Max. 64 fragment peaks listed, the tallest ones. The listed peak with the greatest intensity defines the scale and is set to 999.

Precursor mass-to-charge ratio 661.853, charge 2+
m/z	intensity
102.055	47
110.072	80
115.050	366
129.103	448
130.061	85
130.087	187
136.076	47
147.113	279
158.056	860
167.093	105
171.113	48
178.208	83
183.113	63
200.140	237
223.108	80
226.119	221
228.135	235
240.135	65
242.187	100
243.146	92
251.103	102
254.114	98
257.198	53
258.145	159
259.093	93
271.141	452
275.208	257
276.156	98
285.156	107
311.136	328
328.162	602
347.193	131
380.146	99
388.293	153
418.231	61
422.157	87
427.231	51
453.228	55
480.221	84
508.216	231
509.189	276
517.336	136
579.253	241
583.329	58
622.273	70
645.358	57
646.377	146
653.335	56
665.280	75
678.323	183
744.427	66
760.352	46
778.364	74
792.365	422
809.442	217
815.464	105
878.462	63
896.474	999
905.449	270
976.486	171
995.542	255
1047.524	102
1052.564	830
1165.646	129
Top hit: [Acetyl]-N[Deamidated]LGVSYEEIKK - toss-up / [Acetyl]-NLGVSYEEIKK with an M+1 precursor - long shot
Fragment annotation, assuming the first:
102.055: imm. E
129.103: y1-H2O+
130.087: y1-NH3+
136.076: imm. Y
147.113: y1+
257.198: y2-H2O+
275.208: y2+
380.146: int SYE
388.293: y3+
422.157: int YEE
509.189: int SYEE
517.336: y4+
583.329: y10++
646.377: y5+
653.335: precursor-NH3++
809.442: y6+
878.462: y7-H2O+
896.474: y7+
995.542: y8+
1052.564: y9+
1165.646: y10+

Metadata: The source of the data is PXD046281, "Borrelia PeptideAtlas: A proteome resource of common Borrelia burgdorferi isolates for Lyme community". The biological material was derived from Borreliella burgdorferi. Recorded for this sample: run type: fraction series; strain: B31-5A4; extract: total proteome, high pH reversed-phase fractionation; fraction: fraction 11.